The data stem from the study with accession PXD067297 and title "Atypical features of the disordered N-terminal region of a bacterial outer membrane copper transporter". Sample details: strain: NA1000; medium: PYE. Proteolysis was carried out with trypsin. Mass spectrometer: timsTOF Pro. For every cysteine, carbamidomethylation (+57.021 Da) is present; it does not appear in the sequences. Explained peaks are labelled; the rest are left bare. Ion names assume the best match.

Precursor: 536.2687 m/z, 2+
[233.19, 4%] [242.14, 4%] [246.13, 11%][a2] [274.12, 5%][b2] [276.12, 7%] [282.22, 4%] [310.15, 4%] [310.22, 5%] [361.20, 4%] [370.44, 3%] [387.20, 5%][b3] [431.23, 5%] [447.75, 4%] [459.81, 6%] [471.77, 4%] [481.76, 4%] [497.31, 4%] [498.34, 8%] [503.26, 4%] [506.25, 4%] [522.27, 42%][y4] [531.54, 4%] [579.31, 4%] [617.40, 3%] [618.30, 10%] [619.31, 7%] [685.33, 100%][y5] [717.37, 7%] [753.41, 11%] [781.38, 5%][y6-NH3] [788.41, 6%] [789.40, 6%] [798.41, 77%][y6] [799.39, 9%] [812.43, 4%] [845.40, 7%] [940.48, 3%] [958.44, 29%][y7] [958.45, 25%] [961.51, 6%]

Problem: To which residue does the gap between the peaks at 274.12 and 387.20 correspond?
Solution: Delta = 113.08; match: leucine or isoleucine (L/I) (residue mass 113.08).

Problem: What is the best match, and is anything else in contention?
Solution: LCLYFAER
How sure: 99%

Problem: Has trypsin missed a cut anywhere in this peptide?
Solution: No.